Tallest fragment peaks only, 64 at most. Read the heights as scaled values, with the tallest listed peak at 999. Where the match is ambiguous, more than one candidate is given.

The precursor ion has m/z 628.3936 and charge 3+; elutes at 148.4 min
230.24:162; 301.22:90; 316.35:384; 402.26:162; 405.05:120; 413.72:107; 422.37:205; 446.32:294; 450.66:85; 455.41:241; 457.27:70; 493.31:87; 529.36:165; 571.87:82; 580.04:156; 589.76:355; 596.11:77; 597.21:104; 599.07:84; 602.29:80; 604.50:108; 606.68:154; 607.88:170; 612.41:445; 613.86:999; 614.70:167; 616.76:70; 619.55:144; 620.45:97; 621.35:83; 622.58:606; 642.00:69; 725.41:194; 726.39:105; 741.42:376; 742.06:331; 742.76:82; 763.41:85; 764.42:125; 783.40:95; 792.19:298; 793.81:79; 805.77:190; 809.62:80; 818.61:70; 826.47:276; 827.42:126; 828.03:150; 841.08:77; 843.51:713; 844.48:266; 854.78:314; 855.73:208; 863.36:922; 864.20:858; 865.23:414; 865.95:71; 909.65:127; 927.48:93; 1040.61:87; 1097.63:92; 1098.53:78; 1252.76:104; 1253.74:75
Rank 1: [TMT6plex]-ATPLLTTLPDK[TMT6plex]VR (confidence 99%)
PTMs: a TMT 6/10/11-plex tag on the N-terminus and a TMT 6/10/11-plex tag on K11 | Monoisotopic mass: 1882.1657 Da | Precursor mass error: -3.6 ppm | Matched intensity: 43% | Organism: Rattus norvegicus | Observed mass: 1882.159 Da
Explained peaks:
301.22,b1
316.35,y3^2
402.26,b2
413.72,b6^2
422.37,y5^2
455.41,b7-H2O^2
529.36,y7^2
580.04,y8^2
612.41,b4
622.58,prec-H2O^3
725.41,b5
726.39,b5+i
741.42,y11^2
792.19,y12^2
805.77,b11^2
826.47,b6
827.42,b6+i
843.51,y5
844.48,y5+i
854.78,b12^2
927.48,b7
1040.61,b8
1252.76,b10

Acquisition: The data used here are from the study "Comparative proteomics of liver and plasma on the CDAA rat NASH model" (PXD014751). The sample under study is from Rattus norvegicus. Experimental condition: strain: Han Wistar (RjHan:WI); time: 12 weeks on diet; diet: CDAA and CSAA animals mixed in one TMT plex. Enzymatic digestion was performed using trypsin. Measured on Orbitrap Fusion Lumos (CID). Fragment masses are of low resolution, good to about 0.5 m/z.